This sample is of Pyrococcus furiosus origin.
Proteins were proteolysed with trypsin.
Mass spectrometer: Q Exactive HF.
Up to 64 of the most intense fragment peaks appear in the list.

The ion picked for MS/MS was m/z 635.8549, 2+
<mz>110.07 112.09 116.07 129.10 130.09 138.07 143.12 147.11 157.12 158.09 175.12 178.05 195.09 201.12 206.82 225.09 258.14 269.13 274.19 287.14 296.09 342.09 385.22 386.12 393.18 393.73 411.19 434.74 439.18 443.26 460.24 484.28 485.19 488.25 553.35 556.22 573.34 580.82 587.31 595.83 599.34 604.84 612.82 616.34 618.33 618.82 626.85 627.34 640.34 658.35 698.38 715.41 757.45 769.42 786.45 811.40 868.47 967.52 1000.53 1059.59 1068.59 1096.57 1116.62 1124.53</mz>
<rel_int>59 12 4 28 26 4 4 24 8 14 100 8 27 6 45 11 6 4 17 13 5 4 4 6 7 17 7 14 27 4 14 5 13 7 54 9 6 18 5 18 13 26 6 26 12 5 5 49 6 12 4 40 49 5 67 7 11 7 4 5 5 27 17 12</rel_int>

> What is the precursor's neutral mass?
From (m/z − 1.00728) × 2 we get 1269.695 Da.

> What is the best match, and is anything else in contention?
HGYRALVAVER (very high, 99%)

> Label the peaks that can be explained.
{"y1 +R": 175.12, "y5": 573.34, "y7 +AL": 757.45, "b2 +HG": 195.09, "b6": 698.38, "b8 +VA": 868.47, "b8^2+": 434.74, "b9^2+ +V": 484.28, "b10 +E": 1096.57, "y1-NH3": 158.09, "y2-NH3": 287.14, "y3-H2O": 385.22, "y9-NH3": 1059.59, "y10-NH3": 1116.62, "a10": 1068.59, "prec-H2O^2+": 626.85, "prec-NH3^2+": 627.34, "immonium H": 110.07, "immonium R-NH3": 112.09}

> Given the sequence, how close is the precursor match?
Expected m/z 635.8544; deviation +0.8 ppm.